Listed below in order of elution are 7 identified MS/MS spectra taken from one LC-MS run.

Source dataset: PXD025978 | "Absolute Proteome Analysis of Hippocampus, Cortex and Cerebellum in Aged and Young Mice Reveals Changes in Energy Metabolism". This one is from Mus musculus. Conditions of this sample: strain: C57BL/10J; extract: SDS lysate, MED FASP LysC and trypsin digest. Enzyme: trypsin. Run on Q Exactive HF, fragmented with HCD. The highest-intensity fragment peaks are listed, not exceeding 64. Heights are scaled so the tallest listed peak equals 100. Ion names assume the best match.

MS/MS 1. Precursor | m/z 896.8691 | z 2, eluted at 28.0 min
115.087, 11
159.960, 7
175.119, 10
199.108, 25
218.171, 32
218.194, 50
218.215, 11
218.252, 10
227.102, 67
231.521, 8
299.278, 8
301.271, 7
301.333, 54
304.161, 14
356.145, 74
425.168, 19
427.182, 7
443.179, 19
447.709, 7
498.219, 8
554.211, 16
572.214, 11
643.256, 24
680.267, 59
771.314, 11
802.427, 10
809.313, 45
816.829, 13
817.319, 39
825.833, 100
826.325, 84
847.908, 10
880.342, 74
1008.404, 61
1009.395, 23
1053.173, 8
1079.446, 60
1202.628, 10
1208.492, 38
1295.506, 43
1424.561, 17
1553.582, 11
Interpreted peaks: 175.119 (y1 +R), 304.161 (y2 +E), 680.267 (y6), 809.313 (y7 +E), 880.342 (y8 +A), 1008.404 (y9 +Q), 1079.446 (y10 +A), 1208.492 (y11 +E), 1295.506 (y12 +S), 1424.561 (y13 +E), 1553.582 (y14 +E), 825.833 (y15 2+ +P), 498.219 (b5), 816.829 (y15-H2O 2+), 817.319 (y15-NH3 2+), 115.087 (a2), 199.108 (internal-PE-CO), 227.102 (internal-PE), 356.145 (internal-PEE), 427.182 (internal-APEE), 443.179 (internal-PEES), 643.256 (internal-PEESEA)
Interpretation: AAPEESEAQAEGCSEER, near certain
Calculated mass: 1791.7217 Da; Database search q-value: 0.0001

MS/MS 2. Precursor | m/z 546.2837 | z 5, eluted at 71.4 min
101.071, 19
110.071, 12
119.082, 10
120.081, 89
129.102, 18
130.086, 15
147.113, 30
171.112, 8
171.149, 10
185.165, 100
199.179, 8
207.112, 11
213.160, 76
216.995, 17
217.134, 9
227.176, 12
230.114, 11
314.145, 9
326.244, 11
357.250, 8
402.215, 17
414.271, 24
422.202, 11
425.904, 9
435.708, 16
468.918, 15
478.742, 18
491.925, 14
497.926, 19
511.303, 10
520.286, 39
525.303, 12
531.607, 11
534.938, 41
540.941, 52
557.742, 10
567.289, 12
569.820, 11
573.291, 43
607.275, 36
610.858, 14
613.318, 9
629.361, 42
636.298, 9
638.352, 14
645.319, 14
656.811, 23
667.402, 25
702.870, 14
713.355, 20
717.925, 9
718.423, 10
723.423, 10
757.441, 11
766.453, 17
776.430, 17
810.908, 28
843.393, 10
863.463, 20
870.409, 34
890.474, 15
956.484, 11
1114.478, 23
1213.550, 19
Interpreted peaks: 147.113 (y1 +K), 357.250 (y3 +PL), 414.271 (y4 +G), 629.361 (y6 +SQ), 776.430 (y7 +F), 863.463 (y8 +S), 520.286 (b10 2+), 569.820 (b11 2+ +V), 638.352 (b12 2+ +H), 425.904 (b12 3+), 702.870 (b13 2+ +E), 468.918 (b13 3+), 497.926 (b14 3+ +S), 810.908 (b15 2+ +E), 540.941 (b15 3+), 573.291 (b16 3+ +P), 129.102 (y1-H2O), 130.086 (y1-NH3), 525.303 (y5-NH3), 101.071 (Q immonium), 110.071 (H immonium), 120.081 (F immonium)
Interpretation: EGRIRGAALDVHESEPFSFSQGPLK, near certain
Calculated mass: 2726.3776 Da; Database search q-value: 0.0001

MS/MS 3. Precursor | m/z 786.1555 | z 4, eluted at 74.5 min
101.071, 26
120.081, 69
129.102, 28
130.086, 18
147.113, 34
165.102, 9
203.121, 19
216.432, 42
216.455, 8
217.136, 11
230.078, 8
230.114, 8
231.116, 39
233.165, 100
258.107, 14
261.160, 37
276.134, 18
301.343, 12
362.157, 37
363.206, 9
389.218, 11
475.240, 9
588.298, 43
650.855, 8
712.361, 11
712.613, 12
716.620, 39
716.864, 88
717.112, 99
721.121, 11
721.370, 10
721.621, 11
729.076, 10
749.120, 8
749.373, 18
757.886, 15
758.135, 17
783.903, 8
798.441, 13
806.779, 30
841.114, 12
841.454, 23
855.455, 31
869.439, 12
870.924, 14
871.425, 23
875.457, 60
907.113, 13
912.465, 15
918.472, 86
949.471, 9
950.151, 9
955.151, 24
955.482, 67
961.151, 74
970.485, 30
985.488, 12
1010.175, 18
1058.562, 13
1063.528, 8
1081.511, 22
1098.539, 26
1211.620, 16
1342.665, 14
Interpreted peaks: 147.113 (y1 +K), 363.206 (y3 +CI), 1058.562 (y9), 650.855 (y12 2+ +GGK), 806.779 (y22 3+), 841.114 (y23 3+ +C), 875.457 (y24 3+ +C), 918.472 (y25 3+ +E), 961.151 (y26 3+ +Q), 721.121 (y26 4+), 1010.175 (y27 3+ +F), 757.886 (y27 4+), 261.160 (b2 +LF), 389.218 (b3 +Q), 129.102 (y1-H2O), 130.086 (y1-NH3), 233.165 (a2), 101.071 (Q immonium), 120.081 (F immonium), 721.370 (y26 4+ isotope), 721.621 (y26 4+ 2nd isotope), 758.135 (y27 4+ isotope), 841.454 (y23 3+ isotope)
Interpretation: LFQECCPHSTDRVVLIGGKPDRVVECIK, very likely
Calculated mass: 3140.5933 Da; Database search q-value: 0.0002

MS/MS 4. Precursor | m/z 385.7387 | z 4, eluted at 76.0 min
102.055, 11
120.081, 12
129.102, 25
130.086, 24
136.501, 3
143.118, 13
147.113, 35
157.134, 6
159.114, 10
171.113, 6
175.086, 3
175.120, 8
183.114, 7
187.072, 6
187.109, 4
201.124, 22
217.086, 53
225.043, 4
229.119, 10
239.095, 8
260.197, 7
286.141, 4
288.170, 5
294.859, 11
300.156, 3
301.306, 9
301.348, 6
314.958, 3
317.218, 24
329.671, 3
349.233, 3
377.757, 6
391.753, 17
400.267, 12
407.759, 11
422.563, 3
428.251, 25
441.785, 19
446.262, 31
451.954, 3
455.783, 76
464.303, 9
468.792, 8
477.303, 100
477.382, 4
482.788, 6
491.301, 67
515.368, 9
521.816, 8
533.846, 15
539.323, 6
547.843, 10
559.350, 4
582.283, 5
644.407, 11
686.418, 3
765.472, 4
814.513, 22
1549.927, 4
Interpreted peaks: 147.113 (y1 +K), 260.197 (y2 +L), 317.218 (y3 +G), 159.114 (y3 2+), 446.262 (y4 +E), 559.350 (y5 +L), 451.954 (y12 3+), 187.109 (b2 +SV), 391.753 (b7 2+), 455.783 (b8 2+ +Q), 491.301 (b9 2+ +A), 547.843 (b10 2+ +L), 129.102 (y1-H2O), 130.086 (y1-NH3), 428.251 (y4-H2O), 765.472 (b7-NH3), 482.788 (b9-NH3 2+), 143.118 (internal-VA-CO), 171.113 (internal-VA), 187.072 (internal-EG), 300.156 (internal-LEG), 102.055 (E immonium)
Interpretation: SVARRVLQALEGLK, near certain
Calculated mass: 1538.9257 Da; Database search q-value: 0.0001

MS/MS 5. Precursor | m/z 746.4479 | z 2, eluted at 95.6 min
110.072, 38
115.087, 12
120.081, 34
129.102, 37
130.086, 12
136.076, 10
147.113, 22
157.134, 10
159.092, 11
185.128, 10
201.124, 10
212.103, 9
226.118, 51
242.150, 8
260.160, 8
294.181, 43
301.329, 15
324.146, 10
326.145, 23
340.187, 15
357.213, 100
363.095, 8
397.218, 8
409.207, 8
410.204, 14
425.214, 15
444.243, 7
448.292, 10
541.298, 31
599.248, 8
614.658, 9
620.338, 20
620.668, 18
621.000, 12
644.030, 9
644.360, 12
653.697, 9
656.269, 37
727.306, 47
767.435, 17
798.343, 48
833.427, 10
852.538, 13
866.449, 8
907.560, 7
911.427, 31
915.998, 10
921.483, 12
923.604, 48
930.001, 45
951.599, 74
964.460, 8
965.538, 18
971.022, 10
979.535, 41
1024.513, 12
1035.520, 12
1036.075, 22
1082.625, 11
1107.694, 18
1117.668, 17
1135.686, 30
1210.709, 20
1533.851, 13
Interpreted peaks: 260.160 (y2 +QI), 357.213 (y3 +P), 444.243 (y4 +S), 541.298 (y5 +P), 852.538 (b8), 951.599 (b9 +V), 1135.686 (b11 +PS), 242.150 (y2-H2O), 340.187 (y3-NH3), 1117.668 (b11-H2O), 923.604 (a9), 1107.694 (a11), 410.204 (internal-PSPQ)
Interpretation: IRPTGLLTVPSPQI, very likely
Calculated mass: 1490.8821 Da; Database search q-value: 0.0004

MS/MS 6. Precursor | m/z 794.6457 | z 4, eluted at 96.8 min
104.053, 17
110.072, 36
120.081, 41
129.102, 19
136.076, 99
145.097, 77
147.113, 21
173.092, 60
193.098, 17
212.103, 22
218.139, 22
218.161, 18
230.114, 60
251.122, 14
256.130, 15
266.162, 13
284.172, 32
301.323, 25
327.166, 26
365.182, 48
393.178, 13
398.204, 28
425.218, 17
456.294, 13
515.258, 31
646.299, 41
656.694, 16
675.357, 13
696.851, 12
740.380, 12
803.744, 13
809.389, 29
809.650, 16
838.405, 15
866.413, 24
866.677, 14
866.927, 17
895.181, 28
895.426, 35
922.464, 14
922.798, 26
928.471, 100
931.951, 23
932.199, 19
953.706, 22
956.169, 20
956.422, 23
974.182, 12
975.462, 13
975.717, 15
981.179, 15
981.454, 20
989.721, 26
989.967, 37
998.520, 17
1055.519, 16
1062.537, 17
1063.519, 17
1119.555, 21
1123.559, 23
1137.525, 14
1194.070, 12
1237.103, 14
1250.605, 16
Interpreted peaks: 147.113 (y1 +K), 284.172 (y2 +H), 1123.559 (y19 2+), 1237.103 (y21 2+ +NI), 928.471 (y24 3+ +PNV), 173.092 (b2 +TA), 230.114 (b3 +G), 393.178 (b4 +Y), 809.389 (b15 2+), 129.102 (y1-H2O), 266.162 (y2-H2O), 212.103 (b3-H2O), 145.097 (a2), 365.182 (a4), 425.218 (internal-PNVN), 675.357 (internal-PNVNIH), 104.053 (M immonium), 110.072 (H immonium), 120.081 (F immonium), 136.076 (Y immonium)
Interpretation: TAGYPNVNIHNFTTSWRDGMAFNALIHK, very likely
Calculated mass: 3174.5458 Da; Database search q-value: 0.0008

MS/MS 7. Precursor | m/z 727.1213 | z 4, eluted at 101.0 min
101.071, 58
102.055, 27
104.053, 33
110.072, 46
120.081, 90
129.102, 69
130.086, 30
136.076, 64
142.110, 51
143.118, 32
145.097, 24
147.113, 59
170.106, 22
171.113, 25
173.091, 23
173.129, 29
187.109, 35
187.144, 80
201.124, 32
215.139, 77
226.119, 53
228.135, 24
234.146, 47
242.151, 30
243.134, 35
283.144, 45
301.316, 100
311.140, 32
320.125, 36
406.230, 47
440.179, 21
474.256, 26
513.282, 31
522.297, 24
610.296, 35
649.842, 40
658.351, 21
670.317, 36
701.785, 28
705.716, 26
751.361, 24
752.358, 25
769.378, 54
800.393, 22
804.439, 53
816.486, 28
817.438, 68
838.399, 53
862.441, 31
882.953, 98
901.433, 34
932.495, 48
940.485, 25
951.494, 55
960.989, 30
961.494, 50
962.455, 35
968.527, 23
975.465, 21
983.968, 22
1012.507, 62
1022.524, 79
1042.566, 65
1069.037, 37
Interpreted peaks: 147.113 (y1 +K), 234.146 (y2 +S), 406.230 (y4 +TA), 804.439 (y8), 932.495 (y9 +Q), 817.438 (y15 2+), 882.953 (y16 2+ +M), 960.989 (y18 2+ +GV), 1012.507 (y19 2+ +C), 1069.037 (y20 2+ +L), 173.091 (b2 +TA), 670.317 (b7), 769.378 (b8 +V), 129.102 (y1-H2O), 130.086 (y1-NH3), 751.361 (b8-H2O), 752.358 (b8-NH3), 145.097 (a2), 226.119 (internal-AGP), 101.071 (Q immonium), 102.055 (E immonium), 104.053 (M immonium), 961.494 (y18 2+ isotope)
Interpretation: TAGPQSQVLCGVMMDRSLVQGELVTASK, very likely
Calculated mass: 2904.4507 Da; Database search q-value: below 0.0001
Likely interfering peptide: GDFIALDLGGSSFR (2+, m/z 727.87): 320.125 (b3), 610.296 (y6), 951.494 (y9), 1022.524 (y10)